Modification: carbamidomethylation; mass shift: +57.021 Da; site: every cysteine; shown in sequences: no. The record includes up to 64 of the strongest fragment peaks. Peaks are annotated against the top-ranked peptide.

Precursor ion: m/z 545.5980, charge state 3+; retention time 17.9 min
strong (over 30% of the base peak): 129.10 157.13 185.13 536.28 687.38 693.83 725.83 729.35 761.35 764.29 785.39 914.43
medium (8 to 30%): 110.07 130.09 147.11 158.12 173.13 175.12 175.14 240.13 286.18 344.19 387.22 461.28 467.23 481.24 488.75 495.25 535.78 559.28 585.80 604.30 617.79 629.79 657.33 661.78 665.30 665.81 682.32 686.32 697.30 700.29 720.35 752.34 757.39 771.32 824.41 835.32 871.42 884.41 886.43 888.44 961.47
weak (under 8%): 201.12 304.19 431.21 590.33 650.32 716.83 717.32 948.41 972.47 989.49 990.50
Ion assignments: 147.11 y1; 461.28 y4; 590.33 y5; 687.38 y6; 344.19 y6^2; 617.79 y10^2; 682.32 y11^2; 725.83 y12^2; 761.35 y13^2; 185.13 b2; 948.41 b8; 129.10 y1-H2O; 130.09 y1-NH3; 585.80 y10-CH4SO^2; 650.32 y11-CH4SO^2; 693.83 y12-CH4SO^2; 716.83 y12-H2O^2; 717.32 y12-NH3^2; 729.35 y13-CH4SO^2; 752.34 y13-H2O^2; 686.32 b6-H2O; 884.41 b8-CH4SO; 157.13 a2
Possible sequences:
* IASEM(ox)REDPETGRK, almost certain, 99%
Mods: oxidation on M5
Calculated monoisotopic mass: 1633.7730 Da
Mass error: -0.5 ppm
Bond coverage: 8 of 13
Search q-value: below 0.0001
Observed mass: 1633.772 Da

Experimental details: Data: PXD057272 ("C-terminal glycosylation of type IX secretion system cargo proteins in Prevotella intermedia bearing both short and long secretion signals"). Organism of origin: Prevotella intermedia ATCC 25611 = DSM 20706. Conditions of this sample: strain: ATCC 25611; medium: brain-heart infusion and tryptic soy broth with hemin, vitamin K and cysteine; time: 24 h growth. The protein sample was treated with trypsin for digestion. Instrument: Orbitrap Fusion Lumos.